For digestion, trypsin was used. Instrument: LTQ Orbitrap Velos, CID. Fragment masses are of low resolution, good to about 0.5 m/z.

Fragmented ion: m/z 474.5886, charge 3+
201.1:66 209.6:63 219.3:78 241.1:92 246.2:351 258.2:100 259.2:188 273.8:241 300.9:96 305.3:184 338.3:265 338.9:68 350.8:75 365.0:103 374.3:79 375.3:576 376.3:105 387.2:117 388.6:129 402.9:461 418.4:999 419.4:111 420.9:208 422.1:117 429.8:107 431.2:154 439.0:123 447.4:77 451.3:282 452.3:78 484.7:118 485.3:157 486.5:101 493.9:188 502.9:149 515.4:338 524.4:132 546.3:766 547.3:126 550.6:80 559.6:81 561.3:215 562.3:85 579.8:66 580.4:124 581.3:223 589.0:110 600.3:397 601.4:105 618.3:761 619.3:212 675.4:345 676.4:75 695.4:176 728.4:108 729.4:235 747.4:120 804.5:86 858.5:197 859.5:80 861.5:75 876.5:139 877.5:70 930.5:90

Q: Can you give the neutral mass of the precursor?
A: The neutral mass is 1420.744 Da, from (m/z − 1.00728) × 3.

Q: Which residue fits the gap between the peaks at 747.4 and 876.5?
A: Here the gap is 129.1, a match for glutamate (E) with its residue mass of 129.0.

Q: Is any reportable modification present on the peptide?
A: Yes. Modification entry: an iTRAQ 8-plex tag on the N-terminus.

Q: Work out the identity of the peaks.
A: 246.2 y2; 375.3 y3; 561.3 y5; 618.3 y6; 747.4 y7; 374.3 y7^2; 876.5 y8; 439.0 y8^2; 502.9 y9^2; 418.4 b1; 546.3 b2; 675.4 b3; 804.5 b4; 402.9 b4^2; 861.5 b5; 431.2 b5^2; 524.4 b7^2; 589.0 b8^2; 729.4 y7-18; 858.5 y8-18; 930.5 b6-18; 515.4 b7-18^2; 579.8 b8-18^2; 376.3 y3 M+1; 419.4 b1 M+1; 547.3 b2 M+1; 562.3 y5 M+1; 619.3 y6 M+1; 676.4 b3 M+1; 859.5 y8-18 M+1; 877.5 y8 M+1

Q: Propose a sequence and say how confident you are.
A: {"[+304.2054]-LQEEGSVEAR": "confident"}

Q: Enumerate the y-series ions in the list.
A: y2, y3, y5, y6, y7, y8 and y9.

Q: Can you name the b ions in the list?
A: b1, b2, b3, b4, b5, b7 and b8.

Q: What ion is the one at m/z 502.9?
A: That's y9^2 at m/z 502.9, in other words the last 9 residues (QEEGSVEAR), charge 2+.

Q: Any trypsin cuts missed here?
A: No missed sites.